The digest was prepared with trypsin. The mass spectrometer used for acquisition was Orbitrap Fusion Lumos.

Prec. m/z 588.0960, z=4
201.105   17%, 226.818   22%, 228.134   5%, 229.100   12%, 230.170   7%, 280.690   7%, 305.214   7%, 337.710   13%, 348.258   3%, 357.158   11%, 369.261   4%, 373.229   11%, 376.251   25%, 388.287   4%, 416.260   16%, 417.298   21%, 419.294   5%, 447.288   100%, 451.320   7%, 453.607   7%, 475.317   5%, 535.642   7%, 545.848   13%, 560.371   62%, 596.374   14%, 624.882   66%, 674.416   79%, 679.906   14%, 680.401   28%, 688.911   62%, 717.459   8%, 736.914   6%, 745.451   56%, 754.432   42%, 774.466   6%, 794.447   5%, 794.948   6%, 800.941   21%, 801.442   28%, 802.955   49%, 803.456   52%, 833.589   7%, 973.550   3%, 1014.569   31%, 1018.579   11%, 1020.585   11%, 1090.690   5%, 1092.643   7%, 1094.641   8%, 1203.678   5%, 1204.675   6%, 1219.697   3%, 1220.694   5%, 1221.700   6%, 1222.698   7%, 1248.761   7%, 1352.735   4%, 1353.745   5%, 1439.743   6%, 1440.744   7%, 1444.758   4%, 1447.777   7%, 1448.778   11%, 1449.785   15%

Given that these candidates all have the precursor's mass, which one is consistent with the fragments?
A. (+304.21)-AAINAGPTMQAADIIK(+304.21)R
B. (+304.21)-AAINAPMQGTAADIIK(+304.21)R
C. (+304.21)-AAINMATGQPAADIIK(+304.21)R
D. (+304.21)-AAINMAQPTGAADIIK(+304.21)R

Best fit: B

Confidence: 0.99
Matched peaks: int. PM-CO (201.105); int. IN (228.134); int. PM (229.100); cleaved tag (305.214); a1 (348.258); int. PMQ (357.158); b1 (376.251); y4++ (417.298); a2 (419.294); b2 (447.288); y12+++ (535.642); y7++ (545.848); b3 (560.371); y8++ (596.374); y9++ (624.882); b4 (674.416); y10-H2O++ (679.906); y10-NH3++ (680.401); y10++ (688.911); a5 (717.459); b5 (745.451); y11++ (754.432); y12-NH3++ (794.447); y12-NH3++ isotope (794.948); y12++ (802.955); y12++ isotope (803.456); y4 (833.589); b7 (973.550); y7 (1090.690); y9 (1248.761)